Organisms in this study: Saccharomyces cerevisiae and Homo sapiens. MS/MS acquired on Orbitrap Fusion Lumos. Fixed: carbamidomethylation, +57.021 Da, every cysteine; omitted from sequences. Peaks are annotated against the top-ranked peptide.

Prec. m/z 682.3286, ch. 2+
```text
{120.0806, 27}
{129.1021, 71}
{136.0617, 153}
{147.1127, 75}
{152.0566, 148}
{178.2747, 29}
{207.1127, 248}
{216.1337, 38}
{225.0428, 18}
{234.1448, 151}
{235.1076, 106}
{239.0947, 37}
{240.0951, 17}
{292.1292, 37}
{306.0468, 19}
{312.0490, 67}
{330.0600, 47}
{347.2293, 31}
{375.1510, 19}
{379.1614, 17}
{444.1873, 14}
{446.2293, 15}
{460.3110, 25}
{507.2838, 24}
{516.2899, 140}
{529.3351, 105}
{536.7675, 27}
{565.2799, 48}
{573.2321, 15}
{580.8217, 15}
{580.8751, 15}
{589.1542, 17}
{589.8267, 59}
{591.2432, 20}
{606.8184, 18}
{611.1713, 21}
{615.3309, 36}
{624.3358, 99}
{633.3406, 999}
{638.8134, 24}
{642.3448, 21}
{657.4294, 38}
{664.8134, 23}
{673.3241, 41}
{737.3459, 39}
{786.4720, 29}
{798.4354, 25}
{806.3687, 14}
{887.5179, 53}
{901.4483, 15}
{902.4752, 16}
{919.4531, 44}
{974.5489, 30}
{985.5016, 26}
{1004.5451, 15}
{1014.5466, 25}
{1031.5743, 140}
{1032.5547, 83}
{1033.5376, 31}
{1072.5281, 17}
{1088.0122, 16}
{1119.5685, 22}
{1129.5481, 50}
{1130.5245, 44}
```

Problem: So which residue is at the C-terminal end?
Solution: Lysine, symbol K.

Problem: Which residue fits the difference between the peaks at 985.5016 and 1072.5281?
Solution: The difference is 87.0265, which corresponds to serine (S), residue mass 87.0320.

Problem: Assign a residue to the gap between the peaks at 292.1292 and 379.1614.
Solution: The gap is 87.0322, which matches serine (S), residue mass 87.0320.

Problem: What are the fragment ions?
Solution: 120.0806 immonium F | 129.1021 y1-18 | 147.1127 y1 | 207.1127 a2 | 216.1337 y2-18 | 234.1448 y2 | 235.1076 b2 | 292.1292 b3 | 347.2293 y3 | 375.1510 int GSTE | 379.1614 b4 | 446.2293 int STEK | 460.3110 y4 | 516.2899 y10-98(2+) | 529.3351 y5-98 | 536.7675 y9(2+) | 565.2799 y10(2+) | 589.8267 y11-98(2+) | 591.2432 b6-18 | 633.3406 precursor-98(2+) | 638.8134 y11(2+) | 657.4294 y6-98 | 673.3241 precursor-18(2+) | 737.3459 b7 | 786.4720 y7-98 | 806.3687 b8-98 | 887.5179 y8-98 | 919.4531 b9-98 | 974.5489 y9-98 | 985.5016 y8 | 1031.5743 y10-98 | 1072.5281 y9 | 1119.5685 b11-98 | 1129.5481 y10

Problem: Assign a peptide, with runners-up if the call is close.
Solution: SFGSTEKS(ph)LLSK (confident)

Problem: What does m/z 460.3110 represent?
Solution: What appears at m/z 460.3110 is y4, namely the last 4 residues (LLSK), charge 1+.

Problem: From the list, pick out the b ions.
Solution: b2, b3, b4 and b7.

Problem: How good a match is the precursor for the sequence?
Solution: With a calculated m/z of 682.3289, the error comes to -0.4 ppm.

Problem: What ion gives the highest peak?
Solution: The peak at m/z 633.3406 is assigned to precursor-98(2+), which represents the whole peptide after loss of phosphoric acid.